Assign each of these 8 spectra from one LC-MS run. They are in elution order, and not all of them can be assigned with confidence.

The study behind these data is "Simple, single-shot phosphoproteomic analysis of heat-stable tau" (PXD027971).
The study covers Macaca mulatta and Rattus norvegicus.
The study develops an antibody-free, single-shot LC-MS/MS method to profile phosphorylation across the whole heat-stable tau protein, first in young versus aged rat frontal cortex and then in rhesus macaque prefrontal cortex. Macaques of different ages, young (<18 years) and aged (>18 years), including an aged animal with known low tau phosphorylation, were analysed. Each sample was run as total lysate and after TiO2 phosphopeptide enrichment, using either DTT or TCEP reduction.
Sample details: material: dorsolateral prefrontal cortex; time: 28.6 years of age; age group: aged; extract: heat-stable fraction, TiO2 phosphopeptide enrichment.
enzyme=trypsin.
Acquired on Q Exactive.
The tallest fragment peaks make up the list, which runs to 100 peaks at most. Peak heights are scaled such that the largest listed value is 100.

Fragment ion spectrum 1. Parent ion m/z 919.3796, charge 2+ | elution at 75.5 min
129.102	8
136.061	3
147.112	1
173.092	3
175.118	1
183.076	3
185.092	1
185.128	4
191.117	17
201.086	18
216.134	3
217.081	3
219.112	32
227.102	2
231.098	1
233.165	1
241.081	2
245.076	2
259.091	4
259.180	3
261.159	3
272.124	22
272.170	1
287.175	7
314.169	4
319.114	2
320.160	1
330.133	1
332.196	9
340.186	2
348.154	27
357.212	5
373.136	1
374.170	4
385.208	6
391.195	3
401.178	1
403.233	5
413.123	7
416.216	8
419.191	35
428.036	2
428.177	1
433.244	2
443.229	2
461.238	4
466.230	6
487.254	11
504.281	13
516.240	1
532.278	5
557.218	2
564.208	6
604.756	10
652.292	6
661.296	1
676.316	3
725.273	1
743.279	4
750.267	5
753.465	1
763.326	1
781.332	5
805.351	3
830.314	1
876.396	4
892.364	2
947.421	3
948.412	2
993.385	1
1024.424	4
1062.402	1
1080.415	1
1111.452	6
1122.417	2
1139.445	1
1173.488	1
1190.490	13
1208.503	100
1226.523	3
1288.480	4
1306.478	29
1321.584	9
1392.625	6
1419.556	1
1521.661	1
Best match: FAEALPSNEEGESYS[Phospho]K
Probability correct: 0.65
Alternative assignments: FAEALPSNEEGES[Phospho]YSK 0.35
Peak annotations (best match):
- 129.102: y1-H2O+
- 147.112: y1+
- 173.092: int AE-CO
- 183.076: int AE-H2O
- 185.092: int PS
- 185.128: int AL
- 191.117: a2+
- 201.086: int AE
- 216.134: y2-H3PO4+
- 217.081: int ES
- 219.112: b2+
- 231.098: int EE-CO
- 241.081: int EE-H2O
- 259.091: int EE
- 272.124: int AEA
- 314.169: int EAL
- 320.160: a3+
- 348.154: b3+
- 373.136: int NEE
- 385.208: int AEAL
- 391.195: a4+
- 401.178: b4-H2O+
- 419.191: b4+
- 428.177: int PSNE
- 466.230: y4-H3PO4+
- 504.281: a5+
- 532.278: b5+
- 557.218: int PSNEE
- 564.208: y4+
- 604.756: y11-H3PO4++
- 652.292: y6-H3PO4+
- 661.296: y12-H3PO4++
- 750.267: y6+
- 781.332: y7-H3PO4+
- 1024.424: y9-H3PO4+
- 1111.452: y10-H3PO4+
- 1208.503: y11-H3PO4+
- 1288.480: y11-H2O+
- 1306.478: y11+
- 1321.584: y12-H3PO4+
- 1392.625: y13-H3PO4+
- 1419.556: y12+
- 1521.661: y14-H3PO4+

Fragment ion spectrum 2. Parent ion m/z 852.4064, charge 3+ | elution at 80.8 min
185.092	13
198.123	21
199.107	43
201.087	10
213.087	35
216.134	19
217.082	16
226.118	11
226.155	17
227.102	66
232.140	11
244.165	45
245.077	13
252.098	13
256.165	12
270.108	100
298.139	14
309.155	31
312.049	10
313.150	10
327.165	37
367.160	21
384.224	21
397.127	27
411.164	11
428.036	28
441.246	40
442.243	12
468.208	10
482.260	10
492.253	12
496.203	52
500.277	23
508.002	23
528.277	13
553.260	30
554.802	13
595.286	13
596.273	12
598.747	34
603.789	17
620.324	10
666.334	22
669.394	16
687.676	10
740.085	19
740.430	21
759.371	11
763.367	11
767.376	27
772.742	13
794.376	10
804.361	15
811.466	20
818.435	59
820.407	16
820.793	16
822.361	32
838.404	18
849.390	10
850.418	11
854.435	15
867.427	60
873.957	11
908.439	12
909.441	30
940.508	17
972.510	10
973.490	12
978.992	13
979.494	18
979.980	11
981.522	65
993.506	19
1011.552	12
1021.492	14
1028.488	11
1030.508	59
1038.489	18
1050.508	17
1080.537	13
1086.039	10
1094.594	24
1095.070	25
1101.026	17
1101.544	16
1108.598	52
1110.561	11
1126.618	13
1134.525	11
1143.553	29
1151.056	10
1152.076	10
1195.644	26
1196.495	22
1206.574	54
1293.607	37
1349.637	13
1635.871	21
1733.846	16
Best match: GPDPEPTQPGASKSPAEAATALAS[Phospho]PK
Probability correct: 0.99
Alternative assignments: none
PTMs: phosphorylation on S24; Molecular formula: C106H172N29O42P; Mass error: +0.8 ppm; Organism: Macaca mulatta; Order not fixed by the main ion series: G1-D3, P6-Q8, P9-K13, P15-A16, T20-A21, L22-A23, P25-K26
Peak annotations:
- 185.092: int SP
- 198.123: int QP-CO
- 199.107: int PT
- 201.087: int AE
- 213.087: int PD
- 216.134: int SK
- 226.118: int QP
- 226.155: y2-H2O+
- 227.102: int PE
- 244.165: y2+
- 252.098: b3-H2O+
- 256.165: int ALA
- 270.108: b3+
- 298.139: int PAE
- 309.155: int PTQ-H2O
- 313.150: int PGAS
- 327.165: int PTQ
- 367.160: b4+
- 384.224: y4-H3PO4+
- 411.164: y3+
- 441.246: int PGASK
- 468.208: a5+
- 496.203: b5+
- 528.277: int PGASKS
- 553.260: int PEPTQ
- 554.802: y12-H3PO4++
- 595.286: y5+
- 603.789: y12++
- 669.394: y7-H3PO4+
- 740.430: y8-H3PO4+
- 759.371: b16++
- 767.376: y7+
- 811.466: y9-H3PO4+
- 818.435: y18-H3PO4++
- 822.361: b8+
- 838.404: y8+
- 867.427: y18++
- 909.441: y9+
- 940.508: y10-H3PO4+
- 981.522: y21-H3PO4++
- 1011.552: y11-H3PO4+
- 1021.492: y21-H2O++
- 1030.508: y21++
- 1038.489: y10+
- 1108.598: y12-H3PO4+
- 1143.553: y23++
- 1152.076: y24-H3PO4++
- 1206.574: y12+
- 1293.607: y13+
- 1349.637: b14+
- 1635.871: y18-H3PO4+
- 1733.846: y18+

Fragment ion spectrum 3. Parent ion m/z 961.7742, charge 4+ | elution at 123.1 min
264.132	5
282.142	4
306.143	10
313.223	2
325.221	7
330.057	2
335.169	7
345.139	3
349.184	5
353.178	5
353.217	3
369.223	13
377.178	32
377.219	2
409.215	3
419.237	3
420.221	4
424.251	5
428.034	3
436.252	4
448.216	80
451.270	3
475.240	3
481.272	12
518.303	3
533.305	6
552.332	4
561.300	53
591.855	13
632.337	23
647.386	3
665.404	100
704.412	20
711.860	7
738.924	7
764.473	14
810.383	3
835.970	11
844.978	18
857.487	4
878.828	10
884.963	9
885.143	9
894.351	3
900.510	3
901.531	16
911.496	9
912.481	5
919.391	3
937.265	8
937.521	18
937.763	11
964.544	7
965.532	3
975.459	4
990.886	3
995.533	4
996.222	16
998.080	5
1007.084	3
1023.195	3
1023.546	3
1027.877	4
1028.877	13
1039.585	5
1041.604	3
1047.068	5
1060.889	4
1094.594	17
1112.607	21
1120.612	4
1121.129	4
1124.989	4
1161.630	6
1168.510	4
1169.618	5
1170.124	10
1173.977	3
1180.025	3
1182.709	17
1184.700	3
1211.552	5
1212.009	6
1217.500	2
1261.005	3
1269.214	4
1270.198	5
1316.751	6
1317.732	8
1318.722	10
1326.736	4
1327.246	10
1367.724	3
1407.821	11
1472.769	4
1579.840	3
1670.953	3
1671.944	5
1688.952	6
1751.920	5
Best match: [Gln->pyro-Glu]-QPPAALAKPPGTPPSLGTSPVKPPS[Phospho]PGAPALHVPAKPPR
Probability correct: 0.98
Alternative assignments: none
PTMs: cyclisation to pyroglutamate on the N-terminus and phosphorylation on S25; Molecular formula: C174H280N47O49P; Mass error: +2.0 ppm; Organism: Macaca mulatta; Order not fixed by the main ion series: Q1-P3, P10-T12, P13-L16, G17-S19, P20-K22, P23-S25, P26-A28, P29-L31, P34-K36, P37-R39
Peak annotations:
- 264.132: int PPS-H2O
- 282.142: int PPS
- 306.143: b3+
- 313.223: int LAK
- 325.221: int PVK
- 349.184: a4+
- 353.178: int PPGT
- 353.217: int PAAL
- 369.223: y3+
- 377.178: b4+
- 419.237: int PALH
- 420.221: a5+
- 424.251: int PAALA
- 448.216: b5+
- 451.270: y8++
- 518.303: int PALHV
- 533.305: a6+
- 561.300: b6+
- 591.855: y11++
- 632.337: b7+
- 665.404: y6+
- 704.412: y14++
- 738.924: y15-H3PO4++
- 764.473: y7+
- 835.970: y17-H3PO4++
- 857.487: b9+
- 884.963: y17++
- 901.531: y8+
- 911.496: y27+++
- 937.265: precursor-H3PO4++++
- 937.521: precursor-H3PO4++++ isotope
- 998.080: y20-H3PO4++
- 1028.877: y31+++
- 1041.604: y21-H3PO4++
- 1047.068: y20++
- 1094.594: b12-H2O+
- 1112.607: b12+
- 1169.618: y23++
- 1170.124: b25-H3PO4++
- 1182.709: y11+
- 1269.214: y26-H3PO4++
- 1317.732: y27-H3PO4++
- 1407.821: y14+
- 1670.953: y17-H3PO4+
- 1671.944: y17-H3PO4+ isotope
- 1751.920: b19+

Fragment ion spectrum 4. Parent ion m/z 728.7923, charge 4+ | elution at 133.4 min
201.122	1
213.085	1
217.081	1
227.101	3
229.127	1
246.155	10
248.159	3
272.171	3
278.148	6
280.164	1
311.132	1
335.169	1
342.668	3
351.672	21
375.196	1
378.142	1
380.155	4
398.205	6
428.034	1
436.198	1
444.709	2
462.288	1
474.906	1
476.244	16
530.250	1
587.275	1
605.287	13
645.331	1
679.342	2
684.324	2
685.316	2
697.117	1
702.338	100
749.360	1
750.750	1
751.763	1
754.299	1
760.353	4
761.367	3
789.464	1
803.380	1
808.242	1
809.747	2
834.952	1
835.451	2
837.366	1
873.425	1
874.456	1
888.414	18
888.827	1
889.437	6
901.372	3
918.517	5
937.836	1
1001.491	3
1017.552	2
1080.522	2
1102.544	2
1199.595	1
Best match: NLDAKRNQPS[Phospho]EGTC[Carbamidomethyl]MC[Carbamidomethyl]T[Phospho]SPETEAR
Probability correct: 0.35
Alternative assignments: NLDAKRNQPS[Phospho]EGTC[Carbamidomethyl]MC[Carbamidomethyl]TS[Phospho]EPTEAR 0.10; NLDAKRNQPSEGT[Phospho]C[Carbamidomethyl]MC[Carbamidomethyl]TS[Phospho]EPTEAR 0.05
Peak annotations (best match):
- 227.101: int PE
- 229.127: y2-NH3+
- 246.155: y2+
- 342.668: y6-H2O++
- 351.672: y6++
- 375.196: y3+
- 398.205: b7-NH3++
- 476.244: y4+
- 587.275: y5-H2O+
- 605.287: y5+
- 684.324: y6-H2O+
- 685.316: y6-NH3+
- 702.338: y6+
- 937.836: y16-H3PO4++

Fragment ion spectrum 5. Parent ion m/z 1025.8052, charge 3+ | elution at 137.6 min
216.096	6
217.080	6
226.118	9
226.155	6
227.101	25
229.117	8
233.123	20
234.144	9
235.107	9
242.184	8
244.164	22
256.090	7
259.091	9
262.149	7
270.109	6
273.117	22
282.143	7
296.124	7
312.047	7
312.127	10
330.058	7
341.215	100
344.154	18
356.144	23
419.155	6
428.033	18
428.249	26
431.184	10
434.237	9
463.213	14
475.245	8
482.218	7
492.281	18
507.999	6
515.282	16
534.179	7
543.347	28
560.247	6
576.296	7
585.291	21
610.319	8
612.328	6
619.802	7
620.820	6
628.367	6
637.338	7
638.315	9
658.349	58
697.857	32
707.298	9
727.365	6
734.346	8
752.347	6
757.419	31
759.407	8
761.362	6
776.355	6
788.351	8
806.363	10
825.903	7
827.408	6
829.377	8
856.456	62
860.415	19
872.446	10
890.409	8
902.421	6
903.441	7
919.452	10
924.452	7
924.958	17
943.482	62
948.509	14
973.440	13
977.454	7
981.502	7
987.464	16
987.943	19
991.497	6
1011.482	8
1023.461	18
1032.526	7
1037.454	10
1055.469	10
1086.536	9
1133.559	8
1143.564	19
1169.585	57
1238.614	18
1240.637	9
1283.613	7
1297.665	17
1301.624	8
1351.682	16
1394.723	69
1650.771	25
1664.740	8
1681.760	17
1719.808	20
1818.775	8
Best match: ASGQSFEVILKS[Phospho]PSDLS[Phospho]PESPMLSSPPK
Probability correct: 0.95
Alternative assignments: none
PTMs: phosphorylation on S12 and phosphorylation on S17; Molecular formula: C128H209N31O50P2S; Mass error: -0.7 ppm; Order not fixed by the main ion series: A1-G3, F6-E7, K11-S17, P18-E19, P27-K28
Peak annotations:
- 216.096: b3+
- 226.155: y2-H2O+
- 244.164: y2+
- 273.117: int SGQ
- 282.143: int SPP
- 341.215: y3+
- 344.154: b4+
- 428.249: y4+
- 431.184: b5+
- 463.213: int SFEV
- 515.282: y5+
- 560.247: b6-H2O+
- 576.296: y11-H2O++
- 585.291: y11++
- 619.802: y12-H3PO4++
- 628.367: y6+
- 707.298: b7+
- 759.407: y7+
- 788.351: b8-H2O+
- 806.363: b8+
- 825.903: y16-H3PO4++
- 856.456: y8+
- 902.421: b9-NH3+
- 919.452: b9+
- 943.482: y9+
- 973.440: y18-H3PO4++
- 1032.526: b10+
- 1086.536: y20-H3PO4++
- 1169.585: y11+
- 1238.614: y12-H3PO4+
- 1351.682: y13-H3PO4+
- 1650.771: y16-H3PO4+

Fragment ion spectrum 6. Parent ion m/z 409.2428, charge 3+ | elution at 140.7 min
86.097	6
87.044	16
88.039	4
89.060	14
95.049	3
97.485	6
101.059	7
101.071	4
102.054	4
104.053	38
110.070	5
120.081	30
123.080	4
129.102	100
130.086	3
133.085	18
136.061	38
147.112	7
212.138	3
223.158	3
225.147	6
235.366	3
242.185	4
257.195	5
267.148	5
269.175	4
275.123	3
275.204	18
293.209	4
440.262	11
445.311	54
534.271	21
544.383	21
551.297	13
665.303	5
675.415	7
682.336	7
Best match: KFFQMVGLKK
Probability correct: 0.99
Alternative assignments: none
PTMs: none; Molecular formula: C59H96N14O12S; Mass error: +1.0 ppm; Order not fixed by the main ion series: K1-Q4, G7-L8
Peak annotations:
- 86.097: immonium L/I
- 101.071: immonium Q
- 104.053: immonium M
- 120.081: immonium F
- 129.102: y1-H2O+
- 130.086: y1-NH3+
- 147.112: y1+
- 223.158: y4++
- 242.185: int LK
- 257.195: y2-H2O+
- 267.148: b4-H2O++
- 275.204: y2+
- 445.311: y4+
- 534.271: b4-NH3+
- 544.383: y5+
- 551.297: b4+
- 665.303: b5-NH3+
- 675.415: y6+
- 682.336: b5+

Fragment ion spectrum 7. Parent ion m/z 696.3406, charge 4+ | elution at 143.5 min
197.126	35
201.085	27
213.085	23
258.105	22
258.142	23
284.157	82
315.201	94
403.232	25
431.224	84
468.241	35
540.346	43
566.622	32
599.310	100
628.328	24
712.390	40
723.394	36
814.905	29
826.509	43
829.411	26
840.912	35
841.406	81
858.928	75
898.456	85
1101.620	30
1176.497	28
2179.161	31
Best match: SPVFPALGEASS[Phospho]DDDLFQSAKPKPAK
Probability correct: 0.80
Alternative assignments: SPVFPALGEAS[Phospho]SDDDLFQSAKPKPAK 0.05
Peak annotations (best match):
- 197.126: int PV
- 201.085: int EA
- 258.105: int GEA
- 284.157: b3+
- 315.201: y3+
- 403.232: a4+
- 431.224: b4+
- 468.241: int PALGE
- 540.346: y5+
- 599.310: b6+
- 712.390: b7+
- 814.905: y15-H3PO4++
- 826.509: y8+
- 898.456: b9+
- 1101.620: y10+

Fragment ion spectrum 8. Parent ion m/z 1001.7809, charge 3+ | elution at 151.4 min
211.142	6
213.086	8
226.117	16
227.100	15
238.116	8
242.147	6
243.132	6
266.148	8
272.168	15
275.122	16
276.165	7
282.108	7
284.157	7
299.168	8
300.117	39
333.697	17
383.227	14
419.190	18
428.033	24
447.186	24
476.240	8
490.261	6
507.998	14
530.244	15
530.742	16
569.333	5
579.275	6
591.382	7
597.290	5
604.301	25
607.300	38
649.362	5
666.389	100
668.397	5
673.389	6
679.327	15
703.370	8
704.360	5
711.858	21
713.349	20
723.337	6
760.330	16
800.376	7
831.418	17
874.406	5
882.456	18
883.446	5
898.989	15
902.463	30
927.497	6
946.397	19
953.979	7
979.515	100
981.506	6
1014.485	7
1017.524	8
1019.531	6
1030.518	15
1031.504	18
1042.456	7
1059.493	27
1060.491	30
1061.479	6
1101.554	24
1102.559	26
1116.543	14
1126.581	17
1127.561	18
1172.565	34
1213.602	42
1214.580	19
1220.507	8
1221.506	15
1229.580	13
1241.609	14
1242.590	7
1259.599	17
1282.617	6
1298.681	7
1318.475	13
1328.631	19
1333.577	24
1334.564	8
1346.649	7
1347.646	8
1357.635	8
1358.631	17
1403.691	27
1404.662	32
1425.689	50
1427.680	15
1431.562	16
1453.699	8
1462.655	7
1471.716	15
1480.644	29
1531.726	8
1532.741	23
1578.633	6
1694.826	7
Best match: KTSFDQDS[Phospho]DVDIFPSDFPSEPPSLPR
Probability correct: 0.80
Alternative assignments: KTS[Phospho]FDQDSDVDIFPSDFPSEPPSLPR 0.05
Organism: Macaca mulatta
Peak annotations (best match):
- 272.168: y2+
- 276.165: y5-H2O++
- 282.108: int PSD-H2O
- 299.168: b3-H2O+
- 300.117: int PSD
- 333.697: y6++
- 447.186: int FPSD
- 490.261: y9++
- 569.333: y5+
- 579.275: b5+
- 649.362: y6-NH3+
- 666.389: y6+
- 713.349: y13++
- 882.456: y8+
- 979.515: y9+
- 1126.581: y10+
- 1220.507: b11-H3PO4+
- 1241.609: y11+
- 1318.475: b11+
- 1328.631: y12+
- 1333.577: b12-H3PO4+
- 1425.689: y13+
- 1431.562: b12+
- 1480.644: b13-H3PO4+
- 1578.633: b13+